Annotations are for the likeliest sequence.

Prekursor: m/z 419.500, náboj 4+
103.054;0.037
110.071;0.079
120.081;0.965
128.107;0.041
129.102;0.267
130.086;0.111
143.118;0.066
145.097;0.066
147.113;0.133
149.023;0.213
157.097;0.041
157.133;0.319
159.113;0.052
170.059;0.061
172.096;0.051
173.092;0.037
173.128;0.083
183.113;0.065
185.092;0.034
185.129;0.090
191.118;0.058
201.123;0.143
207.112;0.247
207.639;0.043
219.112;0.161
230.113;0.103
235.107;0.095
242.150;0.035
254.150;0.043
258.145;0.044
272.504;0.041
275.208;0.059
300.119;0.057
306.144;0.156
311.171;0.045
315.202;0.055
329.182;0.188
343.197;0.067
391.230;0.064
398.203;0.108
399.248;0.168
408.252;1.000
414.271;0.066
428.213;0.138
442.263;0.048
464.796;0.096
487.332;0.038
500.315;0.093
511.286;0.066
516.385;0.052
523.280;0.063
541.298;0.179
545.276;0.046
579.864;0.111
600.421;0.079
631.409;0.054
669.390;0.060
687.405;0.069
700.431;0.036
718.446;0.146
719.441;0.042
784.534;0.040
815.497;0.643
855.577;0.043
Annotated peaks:
  408.252 y7^2+
  120.081 immonium F
  815.497 y7
  157.133 internal AI-CO
  129.102 y1-H2O
  207.112 internal SF-CO
  329.182 b4
  541.298 internal PSDKI
  399.248 y7-H2O^2+
  219.112 internal FA
  306.144 internal SFA
  718.446 y6
  201.123 b2
  428.213 internal PSDK
  147.113 y1
  130.086 y1-NH3
  230.113 internal TAG
  464.796 y8^2+
  235.107 internal SF
  500.315 y9^2+
  185.129 internal AI
  173.128 a2
  343.197 internal TAGI
  414.271 a5
  511.286 b6-H2O
  145.097 internal TA-CO
  183.113 b2-H2O
  669.390 internal PSDKIK
  275.208 y2
  191.118 internal FA-CO
  300.119 internal PSD
  631.409 y5
  516.385 y4
  442.263 b5
  311.171 b4-H2O
  258.145 internal GIS
  254.150 b3-H2O
  157.097 internal PS-CO
  272.504 y7^3+
  173.092 internal TA
  700.431 y6-H2O
  242.150 internal AGI
  185.092 internal PS
Possible identities:
* VTAGISFAIPSDKIKK (0.99)
Matched intensity: 82%; Bond coverage: 11 of 15; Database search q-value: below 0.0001; Observed mass: 1673.971 Da; Stretches of unproven order: V1-T2, A3-G4, S6-F7, K13-I14

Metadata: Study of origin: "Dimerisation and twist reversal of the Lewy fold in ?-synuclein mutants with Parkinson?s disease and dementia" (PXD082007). The sample was obtained from Homo sapiens. Recorded for this sample: material: brain; extract: sarkosyl-insoluble fraction; clinical group: Parkinson's disease; method: label-free LC-MS/MS, Q Exactive Plus. enzyme=trypsin. Fragmentation | HCD.